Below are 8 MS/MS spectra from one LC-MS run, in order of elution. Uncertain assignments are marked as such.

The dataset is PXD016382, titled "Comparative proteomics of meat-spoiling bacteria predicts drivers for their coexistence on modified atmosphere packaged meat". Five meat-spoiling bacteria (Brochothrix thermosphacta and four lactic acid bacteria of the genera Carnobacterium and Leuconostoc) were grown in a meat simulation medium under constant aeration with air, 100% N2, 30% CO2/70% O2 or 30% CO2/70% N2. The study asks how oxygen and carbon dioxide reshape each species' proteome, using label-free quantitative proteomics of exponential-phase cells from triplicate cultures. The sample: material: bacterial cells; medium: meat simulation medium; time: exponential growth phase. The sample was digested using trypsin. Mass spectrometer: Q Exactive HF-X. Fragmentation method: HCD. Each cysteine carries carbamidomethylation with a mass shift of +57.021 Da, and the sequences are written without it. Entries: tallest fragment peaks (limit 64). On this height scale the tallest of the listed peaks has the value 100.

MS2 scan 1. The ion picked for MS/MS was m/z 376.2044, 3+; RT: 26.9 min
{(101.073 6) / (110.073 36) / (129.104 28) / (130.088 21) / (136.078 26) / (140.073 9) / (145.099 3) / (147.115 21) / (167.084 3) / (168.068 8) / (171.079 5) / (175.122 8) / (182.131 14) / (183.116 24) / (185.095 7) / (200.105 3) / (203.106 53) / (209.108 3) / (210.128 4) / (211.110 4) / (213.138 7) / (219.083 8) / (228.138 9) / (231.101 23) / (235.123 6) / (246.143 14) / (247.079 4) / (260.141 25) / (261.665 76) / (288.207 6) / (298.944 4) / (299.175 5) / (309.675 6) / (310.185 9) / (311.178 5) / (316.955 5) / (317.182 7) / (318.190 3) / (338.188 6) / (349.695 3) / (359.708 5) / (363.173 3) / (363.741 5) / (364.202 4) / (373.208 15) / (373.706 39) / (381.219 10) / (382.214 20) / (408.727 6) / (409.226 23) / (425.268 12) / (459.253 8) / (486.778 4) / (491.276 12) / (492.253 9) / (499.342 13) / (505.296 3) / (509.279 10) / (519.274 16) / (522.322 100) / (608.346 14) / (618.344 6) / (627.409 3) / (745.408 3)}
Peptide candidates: no confident match

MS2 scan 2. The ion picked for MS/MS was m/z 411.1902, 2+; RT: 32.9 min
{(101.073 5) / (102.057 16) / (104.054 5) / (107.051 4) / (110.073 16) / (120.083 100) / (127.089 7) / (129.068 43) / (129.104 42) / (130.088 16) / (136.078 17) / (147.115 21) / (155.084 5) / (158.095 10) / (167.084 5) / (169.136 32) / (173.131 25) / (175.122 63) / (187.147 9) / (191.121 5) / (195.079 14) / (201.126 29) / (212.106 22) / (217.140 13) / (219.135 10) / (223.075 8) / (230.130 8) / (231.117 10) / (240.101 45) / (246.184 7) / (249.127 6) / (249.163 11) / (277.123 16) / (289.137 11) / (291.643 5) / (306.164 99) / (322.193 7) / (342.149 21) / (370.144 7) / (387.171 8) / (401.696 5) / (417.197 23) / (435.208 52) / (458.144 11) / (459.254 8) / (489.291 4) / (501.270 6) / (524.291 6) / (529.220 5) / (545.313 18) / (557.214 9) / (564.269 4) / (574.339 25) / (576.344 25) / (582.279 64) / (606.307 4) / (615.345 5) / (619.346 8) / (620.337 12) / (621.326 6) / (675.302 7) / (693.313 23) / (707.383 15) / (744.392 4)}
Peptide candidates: no reliable match

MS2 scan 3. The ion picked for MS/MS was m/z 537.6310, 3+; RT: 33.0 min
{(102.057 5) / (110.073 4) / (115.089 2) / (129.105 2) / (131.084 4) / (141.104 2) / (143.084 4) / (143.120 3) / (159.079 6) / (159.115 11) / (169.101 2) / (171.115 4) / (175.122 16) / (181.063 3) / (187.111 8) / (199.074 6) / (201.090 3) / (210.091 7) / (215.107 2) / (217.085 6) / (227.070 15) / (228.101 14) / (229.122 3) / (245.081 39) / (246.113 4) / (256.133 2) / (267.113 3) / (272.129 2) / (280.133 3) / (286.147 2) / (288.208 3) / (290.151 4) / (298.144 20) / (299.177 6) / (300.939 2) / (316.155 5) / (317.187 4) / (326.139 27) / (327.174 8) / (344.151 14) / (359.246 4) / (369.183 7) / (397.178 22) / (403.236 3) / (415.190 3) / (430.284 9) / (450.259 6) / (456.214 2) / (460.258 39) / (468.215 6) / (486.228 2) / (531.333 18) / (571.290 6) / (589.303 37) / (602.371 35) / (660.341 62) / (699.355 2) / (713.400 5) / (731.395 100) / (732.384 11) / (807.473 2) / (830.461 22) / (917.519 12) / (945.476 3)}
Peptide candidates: no peptide assigned

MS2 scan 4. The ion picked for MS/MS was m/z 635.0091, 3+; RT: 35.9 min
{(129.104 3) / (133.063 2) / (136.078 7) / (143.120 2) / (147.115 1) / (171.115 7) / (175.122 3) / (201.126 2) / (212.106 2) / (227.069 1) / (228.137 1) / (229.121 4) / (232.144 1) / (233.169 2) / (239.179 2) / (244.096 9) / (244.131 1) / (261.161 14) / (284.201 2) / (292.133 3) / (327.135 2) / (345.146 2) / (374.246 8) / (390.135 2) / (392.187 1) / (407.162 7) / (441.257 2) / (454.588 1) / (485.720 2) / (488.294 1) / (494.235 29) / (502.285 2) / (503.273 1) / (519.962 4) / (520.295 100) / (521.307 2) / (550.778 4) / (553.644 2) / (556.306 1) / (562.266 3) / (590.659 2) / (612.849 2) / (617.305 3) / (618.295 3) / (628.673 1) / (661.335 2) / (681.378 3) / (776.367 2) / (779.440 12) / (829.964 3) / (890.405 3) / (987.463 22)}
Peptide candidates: no reliable match

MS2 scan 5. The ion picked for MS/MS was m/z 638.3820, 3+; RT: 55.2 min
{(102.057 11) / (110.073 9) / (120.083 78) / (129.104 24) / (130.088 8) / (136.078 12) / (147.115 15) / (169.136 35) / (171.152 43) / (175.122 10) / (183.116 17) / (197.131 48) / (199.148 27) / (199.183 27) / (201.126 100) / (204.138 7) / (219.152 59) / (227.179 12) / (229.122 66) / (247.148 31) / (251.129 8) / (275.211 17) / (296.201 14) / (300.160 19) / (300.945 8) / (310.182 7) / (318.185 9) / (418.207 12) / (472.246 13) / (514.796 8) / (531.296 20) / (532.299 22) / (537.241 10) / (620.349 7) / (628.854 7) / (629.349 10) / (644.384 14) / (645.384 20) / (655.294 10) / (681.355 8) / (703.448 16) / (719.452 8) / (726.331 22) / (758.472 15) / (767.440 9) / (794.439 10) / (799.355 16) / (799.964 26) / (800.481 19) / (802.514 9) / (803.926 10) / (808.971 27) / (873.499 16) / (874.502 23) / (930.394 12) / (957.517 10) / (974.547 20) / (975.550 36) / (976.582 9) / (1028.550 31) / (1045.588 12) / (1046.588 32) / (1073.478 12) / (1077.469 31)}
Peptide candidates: no reliable match

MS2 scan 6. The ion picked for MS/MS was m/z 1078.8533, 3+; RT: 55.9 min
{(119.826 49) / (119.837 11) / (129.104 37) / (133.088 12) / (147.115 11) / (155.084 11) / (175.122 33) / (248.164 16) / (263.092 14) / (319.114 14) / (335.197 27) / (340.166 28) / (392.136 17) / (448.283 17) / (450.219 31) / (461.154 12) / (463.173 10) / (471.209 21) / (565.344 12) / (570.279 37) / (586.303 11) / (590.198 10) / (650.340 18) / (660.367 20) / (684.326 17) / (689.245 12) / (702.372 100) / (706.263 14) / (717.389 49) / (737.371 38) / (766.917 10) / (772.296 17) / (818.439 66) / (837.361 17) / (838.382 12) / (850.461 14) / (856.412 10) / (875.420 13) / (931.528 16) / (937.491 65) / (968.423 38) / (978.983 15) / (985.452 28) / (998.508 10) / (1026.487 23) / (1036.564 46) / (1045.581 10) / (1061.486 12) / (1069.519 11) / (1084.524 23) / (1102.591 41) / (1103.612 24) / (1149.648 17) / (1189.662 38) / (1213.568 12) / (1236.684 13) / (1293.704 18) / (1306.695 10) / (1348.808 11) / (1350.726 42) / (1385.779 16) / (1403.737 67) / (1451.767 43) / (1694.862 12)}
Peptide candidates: no confident match

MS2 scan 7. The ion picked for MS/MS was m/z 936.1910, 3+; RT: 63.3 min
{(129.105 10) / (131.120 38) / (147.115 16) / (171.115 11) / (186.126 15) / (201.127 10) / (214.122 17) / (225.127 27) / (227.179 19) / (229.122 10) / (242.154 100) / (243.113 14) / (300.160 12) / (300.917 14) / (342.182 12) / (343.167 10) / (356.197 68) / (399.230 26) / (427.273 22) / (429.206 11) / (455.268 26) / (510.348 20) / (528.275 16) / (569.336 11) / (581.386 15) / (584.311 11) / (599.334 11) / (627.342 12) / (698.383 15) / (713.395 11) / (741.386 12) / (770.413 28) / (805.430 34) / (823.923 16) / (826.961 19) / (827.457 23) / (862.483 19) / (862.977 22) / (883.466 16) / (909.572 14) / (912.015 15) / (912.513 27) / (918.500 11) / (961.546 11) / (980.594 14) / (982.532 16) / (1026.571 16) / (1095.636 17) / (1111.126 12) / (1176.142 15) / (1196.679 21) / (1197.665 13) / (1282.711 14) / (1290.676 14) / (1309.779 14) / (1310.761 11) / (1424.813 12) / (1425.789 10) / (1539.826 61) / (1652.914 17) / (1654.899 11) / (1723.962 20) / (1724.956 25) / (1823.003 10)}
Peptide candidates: unknown

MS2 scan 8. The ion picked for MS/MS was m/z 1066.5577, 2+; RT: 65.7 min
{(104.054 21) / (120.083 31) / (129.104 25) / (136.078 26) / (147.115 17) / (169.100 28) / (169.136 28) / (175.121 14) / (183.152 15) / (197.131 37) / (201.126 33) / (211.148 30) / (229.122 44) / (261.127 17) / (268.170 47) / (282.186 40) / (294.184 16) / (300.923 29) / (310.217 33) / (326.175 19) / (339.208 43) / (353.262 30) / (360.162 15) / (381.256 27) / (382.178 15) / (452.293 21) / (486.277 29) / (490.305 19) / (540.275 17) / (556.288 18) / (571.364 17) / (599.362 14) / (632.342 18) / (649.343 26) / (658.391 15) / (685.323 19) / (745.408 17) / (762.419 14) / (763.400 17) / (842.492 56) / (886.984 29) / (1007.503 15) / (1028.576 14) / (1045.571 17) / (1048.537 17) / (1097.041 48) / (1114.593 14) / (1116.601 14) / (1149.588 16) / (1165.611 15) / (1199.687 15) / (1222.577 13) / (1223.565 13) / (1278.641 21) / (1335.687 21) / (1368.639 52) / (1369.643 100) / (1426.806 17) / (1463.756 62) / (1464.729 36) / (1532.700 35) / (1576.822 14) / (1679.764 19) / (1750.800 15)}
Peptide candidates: no confident match